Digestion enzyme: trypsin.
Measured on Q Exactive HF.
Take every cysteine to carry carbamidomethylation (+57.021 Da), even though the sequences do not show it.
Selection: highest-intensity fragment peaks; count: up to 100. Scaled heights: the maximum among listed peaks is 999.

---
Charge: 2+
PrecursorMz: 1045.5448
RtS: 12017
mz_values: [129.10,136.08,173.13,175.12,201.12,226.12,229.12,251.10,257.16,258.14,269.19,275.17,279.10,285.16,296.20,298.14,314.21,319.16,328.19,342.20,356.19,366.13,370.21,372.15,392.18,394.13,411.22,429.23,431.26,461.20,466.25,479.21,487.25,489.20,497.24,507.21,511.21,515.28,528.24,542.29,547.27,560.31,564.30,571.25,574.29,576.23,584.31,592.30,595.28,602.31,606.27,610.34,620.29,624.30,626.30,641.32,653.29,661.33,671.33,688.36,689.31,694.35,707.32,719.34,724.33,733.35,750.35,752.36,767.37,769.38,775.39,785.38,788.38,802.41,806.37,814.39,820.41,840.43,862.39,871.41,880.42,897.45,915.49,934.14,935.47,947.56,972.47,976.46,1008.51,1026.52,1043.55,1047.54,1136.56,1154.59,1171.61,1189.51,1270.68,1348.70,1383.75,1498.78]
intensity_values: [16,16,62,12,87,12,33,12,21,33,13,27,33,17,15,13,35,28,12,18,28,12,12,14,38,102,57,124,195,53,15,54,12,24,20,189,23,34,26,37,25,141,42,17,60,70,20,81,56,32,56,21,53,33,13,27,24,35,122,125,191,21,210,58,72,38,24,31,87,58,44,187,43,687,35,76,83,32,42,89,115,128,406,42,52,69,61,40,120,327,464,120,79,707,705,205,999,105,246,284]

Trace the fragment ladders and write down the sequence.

Neutral precursor mass: 2089.075 Da, from m/z 1045.5448 at charge 2+.

y ladder, starting at 19.018 for water plus a proton, read from the C-terminus:
y2 275.17: +256.15 = a mass that would fit K + Q
y? 431.26: +156.09 = a mass that would fit R, or G + V
y? 560.31: +129.05 = E
y? 688.36: +128.05 = Q
y? 802.41: +114.05 = N
y? 915.49: +113.08 = L/I
y? 1043.55: +128.06 = Q
y? 1171.61: +128.06 = Q
y? 1270.68: +99.07 = V
y? 1383.75: +113.07 = L/I
y? 1498.78: +115.03 = D
Difference between MH+ and the last y ion: 591.30 = unidentified residues

The b ladder begins at 1.007 (a proton) and is read from the N-terminus:
b2 201.12: +200.11 = a mass that would fit L/I + S, or T + V
b3 314.21: +113.09 = L/I
b4 429.23: +115.02 = D
b5 592.30: +163.07 = Y
b6 707.32: +115.02 = D
b7 820.41: +113.09 = L/I
b9 1047.54: +227.13 = a mass that would fit A + R, or L/I + N, or Q + V

From these steps alone: {200.11}LDYDLVQQLNQE{156.09}{256.15}. I and L are not distinguished.

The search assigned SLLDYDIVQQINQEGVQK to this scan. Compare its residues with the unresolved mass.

The gap of 200.11 is SL, calculated 200.116.
The gap of 156.09 is GV, calculated 156.090.
The gap of 256.15 is QK, calculated 256.154.
Its calculated mass is 2089.069 Da, and the precursor gives 2089.075.

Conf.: high
Assigned peaks: {"129.10": "y1-H2O", "136.08": "imm Y", "173.13": "a2", "201.12": "b2", "229.12": "int. LD", "251.10": "int. DY-CO", "257.16": "y2-H2O", "258.14": "y2-NH3", "275.17": "y2", "279.10": "int. DY", "285.16": "int. GVQ", "296.20": "b3-H2O", "314.21": "b3", "328.19": "int. DIV", "342.20": "int. LLD", "356.19": "int. VQQ", "370.21": "int. QQI", "372.15": "int. NQE", "392.18": "int. LDY", "394.13": "int. DYD", "411.22": "b4-H2O", "429.23": "b4", "431.26": "y4", "507.21": "int. LDYD", "542.29": "y5-H2O", "560.31": "y5", "564.30": "a5", "574.29": "b5-H2O", "592.30": "b5", "688.36": "y6", "689.31": "b6-H2O", "707.32": "b6", "785.38": "y7-NH3", "802.41": "y7", "820.41": "b7", "880.42": "y15-NH3++", "915.49": "y8", "1026.52": "y9-NH3", "1043.55": "y9", "1047.54": "b9", "1154.59": "y10-NH3", "1171.61": "y10", "1270.68": "y11", "1383.75": "y12", "1498.78": "y13"}